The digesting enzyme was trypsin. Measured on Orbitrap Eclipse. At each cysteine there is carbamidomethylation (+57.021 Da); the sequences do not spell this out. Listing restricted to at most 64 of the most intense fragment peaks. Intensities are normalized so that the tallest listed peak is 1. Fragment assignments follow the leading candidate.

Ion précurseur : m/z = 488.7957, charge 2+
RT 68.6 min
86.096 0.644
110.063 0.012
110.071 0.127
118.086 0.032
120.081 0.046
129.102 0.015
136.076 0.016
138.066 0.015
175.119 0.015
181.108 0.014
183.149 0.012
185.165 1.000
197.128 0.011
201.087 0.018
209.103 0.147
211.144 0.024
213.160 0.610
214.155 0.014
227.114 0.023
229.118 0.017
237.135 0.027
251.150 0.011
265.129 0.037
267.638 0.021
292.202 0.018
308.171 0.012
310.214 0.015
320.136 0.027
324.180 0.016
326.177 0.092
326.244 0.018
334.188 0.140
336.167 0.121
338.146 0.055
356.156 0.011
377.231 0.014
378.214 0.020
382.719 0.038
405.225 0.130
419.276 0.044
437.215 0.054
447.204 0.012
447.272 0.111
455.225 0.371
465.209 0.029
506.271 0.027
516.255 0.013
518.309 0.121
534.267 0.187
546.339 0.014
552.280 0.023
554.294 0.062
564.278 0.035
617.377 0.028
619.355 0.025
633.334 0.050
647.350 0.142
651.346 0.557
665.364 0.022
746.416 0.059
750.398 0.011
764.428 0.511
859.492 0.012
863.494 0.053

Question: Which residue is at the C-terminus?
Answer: Valine [V].

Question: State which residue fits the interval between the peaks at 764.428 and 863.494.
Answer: The peaks are 99.066 apart, matching valine (V) with residue mass 99.068.

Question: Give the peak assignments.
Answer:
118.086	y1+
455.225	y4+
554.294	y5+
651.346	y6+
326.177	y6++
764.428	y7+
382.719	y7++
863.494	y8+
213.160	b2+
326.244	b3+
229.118	y2-H2O+
437.215	y4-H2O+
633.334	y6-H2O+
746.416	y7-H2O+
185.165	a2+
181.108	internal HA-CO
183.149	internal LP-CO
197.128	internal PV
201.087	internal AE
209.103	internal HA
211.144	internal LP
237.135	internal VH
308.171	internal VHA
310.214	internal VLP
320.136	internal HAE-H2O
334.188	internal PVH
338.146	internal HAE
405.225	internal PVHA
447.272	internal LPVH
534.267	internal PVHAE
86.096	imm. L/I
110.071	imm. H

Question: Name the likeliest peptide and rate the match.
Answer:
* LVLPVHAEV (high, 99%)

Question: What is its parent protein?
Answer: Endoplasmic reticulum retention receptor (TGME49_256000, A0A125YGT5), residues 215 to 223.

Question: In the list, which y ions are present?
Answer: y1, y4, y5, y6, y7 and y8.

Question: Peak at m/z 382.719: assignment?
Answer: m/z 382.719 is labelled y7++, which refers to the last 7 residues (LPVHAEV), charge 2+.

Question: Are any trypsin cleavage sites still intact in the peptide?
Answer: The peptide contains none.